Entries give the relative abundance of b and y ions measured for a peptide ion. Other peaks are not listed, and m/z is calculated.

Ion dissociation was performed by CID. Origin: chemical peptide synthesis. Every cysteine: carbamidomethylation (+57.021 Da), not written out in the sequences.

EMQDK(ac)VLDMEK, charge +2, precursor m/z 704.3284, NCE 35
261.090   4 "b2"
276.155   8 "y2"
318.157   2 "y5 2+"
367.691   1 "y6 2+"
389.149   3 "b3"
407.196   21 "y3"
443.721   3 "b7 2+"
452.744   2 "y7 2+"
504.176   100 "b4"
510.258   3 "y8 2+"
522.223   68 "y4"
566.754   1 "b9 2+"
574.287   31 "y9 2+"
631.276   4 "b10 2+"
635.307   65 "y5"
639.807   7 "y10 2+"
674.281   30 "b5"
734.375   44 "y6"
773.350   12 "b6"
886.434   29 "b7"
904.481   30 "y7"
1001.461   6 "b8"
1019.508   25 "y8"
1132.501   8 "b9"
1147.566   11 "y9"
1261.544   40 "b10"
1278.607   3 "y10"

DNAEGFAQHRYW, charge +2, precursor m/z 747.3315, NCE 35
230.077   9 "b2"
301.114   9 "b3"
368.160   16 "y2"
430.157   5 "b4"
430.712   7 "y6 2+"
485.704   2 "b9 2+"
487.178   6 "b5"
504.246   6 "y7 2+"
524.262   69 "y3"
532.757   51 "y8 2+"
563.755   66 "b10 2+"
597.278   30 "y9 2+"
632.797   50 "y10 2+"
634.247   8 "b6"
645.286   74 "b11 2+"
661.320   100 "y4"
689.818   99 "y11 2+"
705.284   7 "b7"
789.379   52 "y5"
833.342   7 "b8"
860.416   95 "y6"
970.401   30 "b9"
1007.485   25 "y7"
1064.506   90 "y8"
1126.502   27 "b10"
1193.549   20 "y9"
1264.586   5 "y10"
1289.566   2 "b11"

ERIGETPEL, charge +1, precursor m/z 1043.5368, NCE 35
358.197   10 "y3"
399.235   3 "b3"
456.257   10 "b4"
459.245   5 "y4"
585.299   46 "b5"
588.288   1 "y5"
686.347   17 "b6"
758.393   5 "y7"
783.400   7 "b7"
912.442   82 "b8"
914.494   100 "y8"

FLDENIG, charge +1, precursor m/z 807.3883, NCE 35
376.187   3 "b3"
505.229   5 "b4"
547.236   1 "y5"
619.272   18 "b5"
732.356   100 "b6"

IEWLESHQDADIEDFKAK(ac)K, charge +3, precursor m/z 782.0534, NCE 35
243.134   5 "b2"
317.218   3 "y2"
332.213   4 "y5 2+"
388.255   9 "y3"
389.727   6 "y6 2+"
429.213   13 "b3"
454.248   9 "y7 2+"
510.790   26 "y8 2+"
512.248   3 "b8 2+"
516.350   11 "y4"
542.297   7 "b4"
568.303   6 "y9 2+"
569.762   3 "b9 2+"
603.822   11 "y10 2+"
605.280   2 "b10 2+"
661.335   5 "y11 2+"
662.794   12 "b11 2+"
663.419   25 "y5"
671.340   7 "b5"
719.336   4 "b12 2+"
725.365   14 "y12 2+"
758.372   3 "b6"
793.894   13 "y13 2+"
837.410   45 "y14 2+"
841.371   1 "b14 2+"
895.431   7 "b7"
901.931   41 "y15 2+"
907.488   30 "y7"
914.905   5 "b15 2+"
958.473   40 "y16 2+"
978.952   10 "b16 2+"
1014.471   4 "b17 2+"
1020.572   14 "y8"
1023.489   8 "b8"
1051.513   100 "y17 2+"
1099.524   18 "b18 2+"
1116.034   18 "y18 2+"
1135.599   6 "y9"
1138.516   11 "b9"
1206.636   5 "y10"
1209.553   7 "b10"
1321.663   3 "y11"
1324.580   24 "b11"
1437.664   4 "b12"
1566.707   1 "b13"
1681.734   1 "b14"
1828.802   1 "b15"

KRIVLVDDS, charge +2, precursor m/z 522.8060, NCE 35
221.077   6 "y2"
285.203   2 "b2"
336.104   4 "y3"
355.258   6 "b6 2+"
398.287   5 "b3"
412.771   49 "b7 2+"
435.172   4 "y4"
470.285   100 "b8 2+"
497.356   13 "b4"
548.256   4 "y5"
610.440   16 "b5"
709.508   38 "b6"
824.535   13 "b7"
916.510   2 "y8"
939.562   1 "b8"

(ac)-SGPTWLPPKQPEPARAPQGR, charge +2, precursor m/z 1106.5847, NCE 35
385.172   9 "b4"
457.252   14 "y4"
528.289   18 "y5"
539.791   1 "y10 2+"
567.801   1 "b10 2+"
571.251   7 "b5"
603.821   2 "y11 2+"
616.327   1 "b11 2+"
667.868   3 "y12 2+"
680.848   1 "b12 2+"
684.335   5 "b6"
716.394   16 "y13 2+"
729.375   1 "b13 2+"
755.427   5 "y7"
764.921   100 "y14 2+"
781.388   1 "b7"
821.463   16 "y15 2+"
842.944   4 "b15 2+"
852.480   53 "y8"
878.441   2 "b8"
914.502   13 "y16 2+"
926.989   5 "b17 2+"
965.026   3 "y17 2+"
981.522   4 "y9"
1006.536   5 "b9"
1013.553   14 "y18 2+"
1019.529   13 "b19 2+"
1042.063   56 "y19 2+"
1078.575   18 "y10"
1134.594   7 "b10"
1206.634   3 "y11"
1231.647   2 "b11"
1334.729   2 "y12"
1360.690   25 "b12"
1431.781   5 "y13"
1528.779   32 "b14"
1641.918   2 "y15"
1684.881   13 "b15"
1755.918   7 "b16"
1981.029   1 "b18"

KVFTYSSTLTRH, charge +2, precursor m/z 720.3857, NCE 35
228.171   3 "b2"
312.178   8 "y2"
357.698   6 "y6 2+"
375.239   8 "b3"
413.226   15 "y3"
476.287   6 "b4"
482.746   11 "y8 2+"
526.310   12 "y4"
533.270   8 "y9 2+"
606.804   100 "y10 2+"
627.357   18 "y5"
639.350   21 "b5"
642.851   67 "b11 2+"
656.338   76 "y11 2+"
714.389   23 "y6"
801.421   77 "y7"
813.414   5 "b7"
914.462   6 "b8"
964.485   52 "y8"
1027.546   11 "b9"
1065.532   44 "y9"
1128.594   6 "b10"
1212.601   53 "y10"
1284.695   36 "b11"
1311.669   12 "y11"